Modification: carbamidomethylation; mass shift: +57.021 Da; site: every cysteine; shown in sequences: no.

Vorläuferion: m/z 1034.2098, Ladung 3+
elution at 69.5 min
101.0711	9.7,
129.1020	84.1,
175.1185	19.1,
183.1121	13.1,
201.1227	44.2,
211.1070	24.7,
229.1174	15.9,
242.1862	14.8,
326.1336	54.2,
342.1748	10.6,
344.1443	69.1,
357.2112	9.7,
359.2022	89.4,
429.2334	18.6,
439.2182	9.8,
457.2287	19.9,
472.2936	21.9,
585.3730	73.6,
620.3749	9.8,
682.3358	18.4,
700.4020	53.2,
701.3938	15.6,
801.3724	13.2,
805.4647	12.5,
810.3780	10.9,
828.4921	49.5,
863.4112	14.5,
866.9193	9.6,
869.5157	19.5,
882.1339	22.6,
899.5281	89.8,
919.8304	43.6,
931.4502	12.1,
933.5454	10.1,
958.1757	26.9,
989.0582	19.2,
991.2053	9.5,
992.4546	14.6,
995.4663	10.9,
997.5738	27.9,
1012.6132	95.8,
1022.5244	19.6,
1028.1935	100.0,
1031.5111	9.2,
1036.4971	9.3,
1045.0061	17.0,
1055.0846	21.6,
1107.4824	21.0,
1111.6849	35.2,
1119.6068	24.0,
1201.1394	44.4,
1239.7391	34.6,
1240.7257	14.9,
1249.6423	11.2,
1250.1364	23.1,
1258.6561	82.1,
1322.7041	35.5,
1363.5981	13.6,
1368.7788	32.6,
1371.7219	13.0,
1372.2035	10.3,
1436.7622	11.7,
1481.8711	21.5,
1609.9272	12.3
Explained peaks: 175.1185 -> y(1) +R | 359.2022 -> y(3) +PS | 472.2936 -> y(4) +L | 585.3730 -> y(5) +L | 700.4020 -> y(6) +D | 828.4921 -> y(7) +K | 899.5281 -> y(8) +A | 1012.6132 -> y(9) +I | 1111.6849 -> y(10) +V | 1239.7391 -> y(11) +Q | 620.3749 -> y(11)++ | 1368.7788 -> y(12) +E | 1481.8711 -> y(13) +L | 1609.9272 -> y(14) +Q | 805.4647 -> y(14)++ | 869.5157 -> y(15)++ +K | 933.5454 -> y(16)++ +Q | 997.5738 -> y(17)++ +Q | 1055.0846 -> y(18)++ +D | 1119.6068 -> y(19)++ +E | 1258.6561 -> y(21)++ +DY | 1322.7041 -> y(22)++ +K | 919.8304 -> y(23)+++ +L | 1436.7622 -> y(24)++ +D | 958.1757 -> y(24)+++ | 229.1174 -> b(2) +EV | 344.1443 -> b(3) +D | 457.2287 -> b(4) +L | 863.4112 -> b(7) +KDY | 992.4546 -> b(8) +E | 1107.4824 -> b(9) +D | 1363.5981 -> b(11) +QQ | 810.3780 -> b(13)++ +KQ | 866.9193 -> b(14)++ +L | 931.4502 -> b(15)++ +E | 995.4663 -> b(16)++ +Q | 1045.0061 -> b(17)++ +V | 1371.7219 -> b(23)++ | 342.1748 -> y(3)-NH3 | 989.0582 -> y(17)-NH3++ | 211.1070 -> b(2)-H2O | 326.1336 -> b(3)-H2O | 439.2182 -> b(4)-H2O | 682.3358 -> b(6)-H2O | 801.3724 -> b(13)-H2O++ | 1036.4971 -> b(17)-NH3++ | 201.1227 -> a(2) | 429.2334 -> a(4) | 1028.1935 -> prec-H2O+++ | 242.1862 -> int LK | 357.2112 -> int DLK | 101.0711 -> Imm-Q
Matches:
1) EVDLKDYEDQQKQLEQVIAKDLLPSR (0.99)
PTMs: none
Share of listed intensity explained: 85%
Backbone bonds with an ion: 22 of 25
Protein match: Fibrinogen alpha chain (FGA, P02671)
Species: Homo sapiens
Observed mass: 3099.608 Da

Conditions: The sample was prepared from Homo sapiens. Conditions of this sample: material: ejaculated spermatozoa. Enzymatic digestion was performed using trypsin. Fragmented by HCD.